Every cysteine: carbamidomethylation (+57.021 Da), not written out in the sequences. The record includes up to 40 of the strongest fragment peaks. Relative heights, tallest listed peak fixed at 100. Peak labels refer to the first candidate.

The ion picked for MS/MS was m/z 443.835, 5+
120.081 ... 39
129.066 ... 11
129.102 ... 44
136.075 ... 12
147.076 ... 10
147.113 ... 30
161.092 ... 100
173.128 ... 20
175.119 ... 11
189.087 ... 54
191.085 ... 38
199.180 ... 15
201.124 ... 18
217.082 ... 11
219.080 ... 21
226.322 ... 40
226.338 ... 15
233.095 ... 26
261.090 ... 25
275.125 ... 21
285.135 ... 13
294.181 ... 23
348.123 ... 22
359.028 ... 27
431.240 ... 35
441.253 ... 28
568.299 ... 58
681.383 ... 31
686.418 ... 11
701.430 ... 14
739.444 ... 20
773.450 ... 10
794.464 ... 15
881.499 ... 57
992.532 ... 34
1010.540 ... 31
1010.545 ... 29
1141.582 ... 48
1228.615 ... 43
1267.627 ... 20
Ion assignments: 175.12 [y1 +R], 701.43 [y6], 201.12 [b2 +LS], 173.13 [a2], 120.08 [imm F]
Matches:
1. LSSQQFHEAASKAESTIKPR | 60%
2. other | 40%
Likely interfering peptide: TSMESLIHHFK (3+, m/z 443.89): 147.11 [y1], 189.09 [b2], 294.18 [y2], 431.24 [y3], 568.30 [y4], 681.38 [y5], 794.46 [y6], 881.50 [y7], 1010.54 [y8], 1141.58 [y9], 1228.62 [y10]

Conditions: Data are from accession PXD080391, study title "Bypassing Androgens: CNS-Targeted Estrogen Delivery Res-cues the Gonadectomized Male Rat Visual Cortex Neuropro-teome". Sample from Rattus norvegicus. The study asks how androgen deprivation by orchiectomy changes the visual cortex proteome of male Brown Norway rats. It also tests whether brain-targeted estradiol delivery from DHED prodrug eye drops reverses these changes. The discovery comparison is intact (naive) versus orchiectomized rats, n=5 each; a second set compares orchiectomized rats given DHED or vehicle eye drops for 21 days. enzyme=trypsin. What were the spectra measured on? Orbitrap Exploris 480.